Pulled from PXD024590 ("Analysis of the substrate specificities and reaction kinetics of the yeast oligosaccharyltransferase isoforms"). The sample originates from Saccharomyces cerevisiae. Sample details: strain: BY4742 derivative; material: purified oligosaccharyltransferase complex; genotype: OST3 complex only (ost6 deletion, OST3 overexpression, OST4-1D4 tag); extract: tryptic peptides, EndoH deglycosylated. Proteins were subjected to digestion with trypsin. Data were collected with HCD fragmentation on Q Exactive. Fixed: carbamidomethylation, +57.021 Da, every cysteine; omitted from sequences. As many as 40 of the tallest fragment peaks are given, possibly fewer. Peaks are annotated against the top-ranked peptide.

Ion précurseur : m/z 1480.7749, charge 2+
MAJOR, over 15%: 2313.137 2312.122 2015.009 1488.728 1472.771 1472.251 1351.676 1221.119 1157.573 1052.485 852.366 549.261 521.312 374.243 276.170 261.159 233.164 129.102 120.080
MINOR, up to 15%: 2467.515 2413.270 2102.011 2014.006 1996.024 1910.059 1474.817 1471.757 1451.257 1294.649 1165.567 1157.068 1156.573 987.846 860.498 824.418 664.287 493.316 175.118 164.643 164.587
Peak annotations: 175.12: y1 | 549.26: y5 | 664.29: y6 | 852.37: y8 | 1052.49: y10 | 1165.57: y11 | 1351.68: y13 | 1488.73: y14 | 2014.01: y19 | 2312.12: y22 | 1156.57: y22 2+ | 261.16: b2 | 374.24: b3 | 521.31: b4 | 860.50: b7 | 233.16: a2 | 493.32: a4 | 1471.76: precursor-H2O 2+ | 1472.25: precursor-NH3 2+ | 276.17: internal FK | 120.08: immonium F | 1157.07: y22 2+ M+1 | 1157.57: y22 2+ M+2 | 2313.14: y22 M+1
Best match: LFIFKPNSPSILDHSVISISTDTGSER (prob. 99%)
Formula: C132H210N34O43 | Mass error: +2.1 ppm | Protein match: Dolichyl-diphosphooligosaccharide--protein glycosyltransferase subunit 3 (OST3, P48439) | Precursor neutral mass: 2959.535 Da | Order not shown by the fragments: L1-F2, P6-N7, P9-D13, S15-V16, S18-I19, S20-T21, T23-E26